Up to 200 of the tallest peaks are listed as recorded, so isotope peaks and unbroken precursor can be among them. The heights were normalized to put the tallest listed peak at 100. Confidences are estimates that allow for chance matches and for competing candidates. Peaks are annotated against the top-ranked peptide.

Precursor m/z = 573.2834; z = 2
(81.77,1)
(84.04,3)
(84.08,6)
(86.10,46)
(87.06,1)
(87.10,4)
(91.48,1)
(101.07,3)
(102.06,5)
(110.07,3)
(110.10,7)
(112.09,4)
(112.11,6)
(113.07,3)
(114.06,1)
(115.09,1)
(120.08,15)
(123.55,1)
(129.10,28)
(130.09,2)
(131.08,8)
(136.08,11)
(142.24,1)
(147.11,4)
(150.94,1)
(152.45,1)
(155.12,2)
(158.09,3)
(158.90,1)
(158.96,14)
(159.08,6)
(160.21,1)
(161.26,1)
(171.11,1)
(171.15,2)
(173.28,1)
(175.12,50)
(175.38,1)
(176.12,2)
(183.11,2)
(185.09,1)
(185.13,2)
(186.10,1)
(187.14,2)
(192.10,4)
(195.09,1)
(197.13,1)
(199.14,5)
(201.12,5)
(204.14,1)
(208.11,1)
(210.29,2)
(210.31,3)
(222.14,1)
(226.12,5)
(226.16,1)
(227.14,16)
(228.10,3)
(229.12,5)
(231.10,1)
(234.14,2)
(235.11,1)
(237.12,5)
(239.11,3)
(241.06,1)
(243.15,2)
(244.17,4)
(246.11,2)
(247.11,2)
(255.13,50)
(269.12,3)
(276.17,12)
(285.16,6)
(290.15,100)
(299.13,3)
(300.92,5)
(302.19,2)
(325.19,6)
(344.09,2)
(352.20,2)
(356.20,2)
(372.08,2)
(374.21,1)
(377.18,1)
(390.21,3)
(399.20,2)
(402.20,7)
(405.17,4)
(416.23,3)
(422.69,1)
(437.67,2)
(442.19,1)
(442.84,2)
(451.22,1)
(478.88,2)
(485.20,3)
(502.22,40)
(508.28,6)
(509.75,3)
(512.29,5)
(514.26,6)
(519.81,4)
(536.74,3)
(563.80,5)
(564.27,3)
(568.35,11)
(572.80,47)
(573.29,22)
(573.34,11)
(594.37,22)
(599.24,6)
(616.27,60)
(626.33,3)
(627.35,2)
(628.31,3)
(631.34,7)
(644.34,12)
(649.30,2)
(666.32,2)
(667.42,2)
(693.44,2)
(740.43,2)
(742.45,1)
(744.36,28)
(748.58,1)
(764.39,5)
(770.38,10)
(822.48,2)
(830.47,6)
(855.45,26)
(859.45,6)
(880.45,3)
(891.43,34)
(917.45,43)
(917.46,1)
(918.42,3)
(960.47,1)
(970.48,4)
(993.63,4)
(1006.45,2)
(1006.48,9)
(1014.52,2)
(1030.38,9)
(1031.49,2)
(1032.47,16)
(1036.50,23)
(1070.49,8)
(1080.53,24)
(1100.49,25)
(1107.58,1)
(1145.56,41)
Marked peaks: 175.12 [y1+ +R] | 290.15 [y2+ +D] | 405.17 [y3+ +D] | 502.22 [y4+ +P] | 616.27 [y5+ +N] | 744.36 [y6+ +K] | 891.43 [y7+ +F] | 1006.45 [y8+ +D] | 255.13 [b2+ +(+26)-LD] | 402.20 [b3+ +F] | 644.34 [b5+ +KN] | 158.09 [y1-NH3+] | 485.20 [y4-NH3+] | 599.24 [y5-NH3+] | 237.12 [b2-H2O+] | 512.29 [b4-H2O+] | 626.33 [b5-H2O+] | 112.11 [a1+] | 227.14 [a2+] | 374.21 [a3+] | 1145.56 [prec+] | 243.15 [internal KN] | 276.17 [internal FK] | 390.21 [internal FKN] | 84.08 [imm. K-NH3] | 86.10 [imm. L/I] | 87.06 [imm. N] | 112.09 [imm. R-NH3] | 120.08 [imm. F] | 87.10 [imm. L/I isotope] | 176.12 [y1+ isotope]
Call: (+26)-LDFKNPDDR (85%); alternatively anything else (15%)
Mods: an acetaldehyde adduct on the N-terminus
Calculated monoisotopic mass: 1144.5513 Da
Precursor mass error: +0.8 ppm
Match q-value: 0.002
Protein's organism: Nitrososphaera viennensis

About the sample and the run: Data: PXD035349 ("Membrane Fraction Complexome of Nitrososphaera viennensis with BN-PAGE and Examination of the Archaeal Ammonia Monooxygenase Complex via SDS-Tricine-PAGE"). Sample source (organism): Nitrososphaera viennensis EN76. The sample: strain: EN76; material: membrane fraction; medium: freshwater medium with ammonium chloride and pyruvate; setting: continuous bioreactor culture; extract: n-dodecyl-beta-D-maltoside solubilised membrane proteins, gel bands. Proteolytic enzyme: trypsin. Spectrometer: Q Exactive HF. Processing: isotope clusters collapsed and converted to charge 1; other peaks left as measured.